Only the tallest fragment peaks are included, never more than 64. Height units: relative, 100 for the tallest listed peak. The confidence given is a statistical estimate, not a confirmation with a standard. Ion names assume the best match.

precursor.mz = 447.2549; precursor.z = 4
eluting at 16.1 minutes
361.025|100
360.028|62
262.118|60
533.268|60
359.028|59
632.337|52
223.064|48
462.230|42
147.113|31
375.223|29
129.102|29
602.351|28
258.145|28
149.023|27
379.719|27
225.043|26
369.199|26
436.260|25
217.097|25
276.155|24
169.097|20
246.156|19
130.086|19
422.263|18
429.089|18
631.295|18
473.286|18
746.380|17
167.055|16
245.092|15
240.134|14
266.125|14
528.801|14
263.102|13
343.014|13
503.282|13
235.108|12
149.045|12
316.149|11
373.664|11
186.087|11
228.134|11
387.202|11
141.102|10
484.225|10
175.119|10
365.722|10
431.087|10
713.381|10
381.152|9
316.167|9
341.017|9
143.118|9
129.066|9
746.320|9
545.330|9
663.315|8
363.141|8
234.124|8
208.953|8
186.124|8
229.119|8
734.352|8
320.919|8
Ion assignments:
147.113  y1 +K
276.155  y2 +E
375.223  y3 +V
545.330  y5 +GI
602.351  y6 +G
266.125  b2 +HQ
379.719  b7²⁺
436.260  b8²⁺ +L
528.801  b10²⁺ +GQ
129.102  y1-H2O
130.086  y1-NH3
258.145  y2-H2O
713.381  y7-NH3
Match: HQKPVPALGQQGGIVEK (prob. 99%)
Modifications: none
Elemental formula: C79H132N24O23
Theoretical neutral mass: 1784.9897 Da
Error: +0.4 ppm
Bonds covered: 9 of 16
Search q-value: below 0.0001
From protein: Large ribosomal subunit protein uL24 (rplX, B6EPT6)
Protein positions: 45-61
Protein's organism: Aliivibrio salmonicida
Order taken from the database: H1-Q2, K3-A7, G9-Q10, G13-I14

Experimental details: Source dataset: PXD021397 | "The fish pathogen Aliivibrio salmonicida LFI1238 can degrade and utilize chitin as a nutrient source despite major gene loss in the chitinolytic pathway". Organism(s): Aliivibrio salmonicida LFI1238. The study tests whether the fish pathogen Aliivibrio salmonicida LFI1238 can degrade and use chitin despite gene decay in its chitinolytic pathway. Proteomics was done on cultures grown on beta-chitin as the sole carbon source, split into supernatant, cell pellet and substrate-bound fractions, to detect the chitinase and lytic polysaccharide monooxygenases. Conditions of this sample: strain: LFI1238; medium: minimal medium with 1% beta-chitin as sole carbon source; time: mid-exponential phase. The enzyme used for digestion was trypsin. Instrument: Q Exactive, HCD.